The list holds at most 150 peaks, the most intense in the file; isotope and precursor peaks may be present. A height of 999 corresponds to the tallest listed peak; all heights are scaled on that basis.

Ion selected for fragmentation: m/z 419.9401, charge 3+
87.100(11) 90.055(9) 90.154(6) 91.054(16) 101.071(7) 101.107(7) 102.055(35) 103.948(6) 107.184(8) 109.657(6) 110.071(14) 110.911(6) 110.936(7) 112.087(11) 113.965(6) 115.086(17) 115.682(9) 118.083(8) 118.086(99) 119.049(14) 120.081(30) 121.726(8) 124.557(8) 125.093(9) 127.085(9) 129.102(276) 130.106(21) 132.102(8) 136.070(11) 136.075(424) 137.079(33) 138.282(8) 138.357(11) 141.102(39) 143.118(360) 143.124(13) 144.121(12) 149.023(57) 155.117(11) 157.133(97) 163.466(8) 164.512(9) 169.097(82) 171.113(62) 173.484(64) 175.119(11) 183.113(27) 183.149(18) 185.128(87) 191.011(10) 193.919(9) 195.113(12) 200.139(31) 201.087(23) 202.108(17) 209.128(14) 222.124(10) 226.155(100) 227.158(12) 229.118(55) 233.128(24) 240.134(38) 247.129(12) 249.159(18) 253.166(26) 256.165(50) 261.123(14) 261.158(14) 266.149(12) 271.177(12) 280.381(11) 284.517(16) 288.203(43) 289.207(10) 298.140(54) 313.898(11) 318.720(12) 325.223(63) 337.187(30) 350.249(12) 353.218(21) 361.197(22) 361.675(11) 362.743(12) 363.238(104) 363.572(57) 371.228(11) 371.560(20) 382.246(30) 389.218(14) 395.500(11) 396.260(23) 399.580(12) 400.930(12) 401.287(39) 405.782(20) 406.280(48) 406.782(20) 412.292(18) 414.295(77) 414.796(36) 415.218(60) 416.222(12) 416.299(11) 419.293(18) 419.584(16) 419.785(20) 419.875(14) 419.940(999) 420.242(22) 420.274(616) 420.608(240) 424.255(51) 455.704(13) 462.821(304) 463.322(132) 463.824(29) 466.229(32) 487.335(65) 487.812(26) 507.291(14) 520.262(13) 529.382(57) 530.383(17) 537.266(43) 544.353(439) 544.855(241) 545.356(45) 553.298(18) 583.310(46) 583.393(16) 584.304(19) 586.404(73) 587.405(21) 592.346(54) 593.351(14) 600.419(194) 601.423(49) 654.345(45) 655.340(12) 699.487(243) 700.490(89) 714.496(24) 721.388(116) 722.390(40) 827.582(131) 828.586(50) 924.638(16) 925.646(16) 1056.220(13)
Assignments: 132.102 [y1], 288.203 [y2], 401.287 [y3], 529.382 [y4], 600.419 [y5], 699.487 [y6], 350.249 [y6^2], 827.582 [y7], 414.295 [y7^2], 924.638 [y8], 462.821 [y8^2], 544.353 [y9^2], 363.238 [y9^3], 400.930 [y10^3], 171.113 [b2], 271.177 [y2-NH3], 583.393 [y5-NH3], 405.782 [y7-NH3^2], 143.118 [a2], 419.940 [precursor^3], 200.139 [AK internal], 226.155 [PK internal], 233.128 [YP-CO internal], 261.123 [YP internal], 325.223 [PKV internal], 389.218 [YPK internal], 396.260 [PKVA internal], 412.292 [VAKI internal], 101.107 [immonium K], 112.087 [immonium R-NH3], 136.075 [immonium Y], 137.079 [immonium Y iso1], 144.121 [a2 iso1], 227.158 [PK internal iso1], 289.207 [y2 iso1], 363.572 [y9^3 iso1], 414.796 [y7^2 iso1], 420.274 [precursor^3 iso1], 420.608 [precursor^3 iso2], 463.322 [y8^2 iso1], 463.824 [y8^2 iso2], 530.383 [y4 iso1], 544.855 [y9^2 iso1], 545.356 [y9^2 iso2], 601.423 [y5 iso1], 700.490 [y6 iso1], 828.586 [y7 iso1], 925.646 [y8 iso1]
Proposed sequence: GLYPKVAKIRL, 0.99
Calculated mass: 1256.7969 Da; Precursor mass error: +1.3 ppm; Protein match: ATP-dependent DNA/RNA helicase DHX36 (DHX36, Q9H2U1); Residues: 838-848
Likely co-fragmented peptide: ALAPAPAEV, charge 2, m/z 419.74; its peaks: 118.086 [y1], 185.128 [b2], 247.129 [y2], 256.165 [b3], 353.218 [b4], 415.218 [y4], 424.255 [b5], 583.310 [y6], 592.346 [b7], 654.345 [y7], 721.388 [b8]

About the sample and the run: The biological material was derived from Homo sapiens. Sample details: run type: fraction series; strain: SK-N-MC expressing HLA-A*02:01; material: cells; health: Ewing sarcoma; treatment: interferon gamma; dose: 100 IU/mL; time: 24 h; extract: HLA class I peptides (bb7.2 immunoprecipitation); fraction: 3. There was no protease digestion in this experiment. Instrument and fragmentation method: Orbitrap Fusion, HCD.